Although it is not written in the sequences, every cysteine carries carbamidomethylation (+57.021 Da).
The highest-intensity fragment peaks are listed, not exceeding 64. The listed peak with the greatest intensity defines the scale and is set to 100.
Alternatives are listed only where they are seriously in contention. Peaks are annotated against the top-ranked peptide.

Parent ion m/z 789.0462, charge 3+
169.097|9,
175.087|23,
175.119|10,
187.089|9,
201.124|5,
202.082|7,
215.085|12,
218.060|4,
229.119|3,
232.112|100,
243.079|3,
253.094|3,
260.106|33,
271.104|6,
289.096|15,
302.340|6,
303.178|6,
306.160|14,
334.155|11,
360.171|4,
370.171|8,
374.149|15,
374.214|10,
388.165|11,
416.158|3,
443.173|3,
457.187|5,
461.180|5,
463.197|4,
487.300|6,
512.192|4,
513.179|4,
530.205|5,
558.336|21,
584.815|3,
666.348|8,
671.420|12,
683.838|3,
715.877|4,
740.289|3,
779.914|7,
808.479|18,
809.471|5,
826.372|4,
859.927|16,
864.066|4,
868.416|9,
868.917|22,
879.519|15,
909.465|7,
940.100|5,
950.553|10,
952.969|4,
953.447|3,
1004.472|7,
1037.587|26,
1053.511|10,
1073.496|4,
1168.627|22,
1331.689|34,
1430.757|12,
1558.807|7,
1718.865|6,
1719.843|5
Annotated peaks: y_1 = 175.119; int. NS = 202.082; int. CG = 218.060; a_2 = 232.112; b_2 = 260.106; int. CGA = 289.096; y_2 = 303.178; b_3 = 374.149; y_3 = 374.214; int. VCGA = 388.165; b_4-18 = 443.173; b_4 = 461.180; y_4 = 487.300; b_5-18 = 530.205; y_5 = 558.336; y_11(2+) = 584.815; y_12(2+) = 666.348; y_6 = 671.420; y_13(2+) = 715.877; y_15(2+) = 779.914; y_7 = 808.479; y_16(2+) = 859.927; y_8 = 879.519; y_17(2+) = 909.465; y_9 = 950.553; y_18(2+) = 952.969; y_10 = 1037.587; y_20(2+) = 1053.511; y_11 = 1168.627; y_12 = 1331.689; y_13 = 1430.757; y_15 = 1558.807
Peptide: CVNSSVCGAVYMSAAHIALAQR
How sure: 99%
Modified residues: only the fixed ones
Monoisotopic mass: 2364.1137 Da
Mass error: +1.3 ppm
Backbone bonds with an ion: 19 of 21
Measured neutral mass: 2364.117 Da

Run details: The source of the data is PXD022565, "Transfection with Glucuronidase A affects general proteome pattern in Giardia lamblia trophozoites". The sample was obtained from Giardia duodenalis assemblage B. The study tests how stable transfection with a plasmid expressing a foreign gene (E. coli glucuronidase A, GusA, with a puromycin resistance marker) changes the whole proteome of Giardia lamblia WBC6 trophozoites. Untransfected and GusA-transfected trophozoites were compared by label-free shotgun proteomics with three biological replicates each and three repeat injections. Experimental condition: strain: WBC6; material: trophozoites; genotype: wild type (untransfected); medium: modified TYI-S-33. Proteolysis: trypsin. For these measurements the instrument was Q Exactive HF and fragmentation was done by HCD.